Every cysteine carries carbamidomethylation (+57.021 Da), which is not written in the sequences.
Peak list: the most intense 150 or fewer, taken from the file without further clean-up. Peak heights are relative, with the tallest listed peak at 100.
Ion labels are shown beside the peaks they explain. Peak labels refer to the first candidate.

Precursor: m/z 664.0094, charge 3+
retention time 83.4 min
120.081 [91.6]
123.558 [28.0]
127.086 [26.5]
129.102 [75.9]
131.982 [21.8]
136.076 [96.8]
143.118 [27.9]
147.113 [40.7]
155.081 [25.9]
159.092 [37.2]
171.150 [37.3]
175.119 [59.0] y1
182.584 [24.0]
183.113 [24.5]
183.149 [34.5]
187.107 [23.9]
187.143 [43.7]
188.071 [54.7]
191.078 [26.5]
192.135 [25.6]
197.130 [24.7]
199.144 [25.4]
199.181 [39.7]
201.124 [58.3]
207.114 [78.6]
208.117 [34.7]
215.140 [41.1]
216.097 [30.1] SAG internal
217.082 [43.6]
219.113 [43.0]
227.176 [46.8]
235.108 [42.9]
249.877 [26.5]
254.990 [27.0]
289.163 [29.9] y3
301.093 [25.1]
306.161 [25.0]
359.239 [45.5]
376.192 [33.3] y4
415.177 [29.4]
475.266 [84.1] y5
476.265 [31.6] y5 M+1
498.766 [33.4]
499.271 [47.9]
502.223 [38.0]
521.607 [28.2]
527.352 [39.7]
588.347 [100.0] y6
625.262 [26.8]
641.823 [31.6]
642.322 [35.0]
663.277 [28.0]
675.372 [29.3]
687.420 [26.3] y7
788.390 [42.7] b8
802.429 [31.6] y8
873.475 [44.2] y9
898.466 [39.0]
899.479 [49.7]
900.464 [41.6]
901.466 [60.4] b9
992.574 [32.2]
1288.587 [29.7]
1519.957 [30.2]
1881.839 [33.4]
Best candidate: KSAGDTIDISEADVIVSGGR
Assignment confidence: 0.99
Mods: none; Calculated monoisotopic mass: 1989.0015 Da; Matched intensity: 22%; Termini: one end was not made by the enzyme

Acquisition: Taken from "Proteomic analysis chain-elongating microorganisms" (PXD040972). Proteolysis: trypsin. Recorded with HCD fragmentation (instrument: Q Exactive).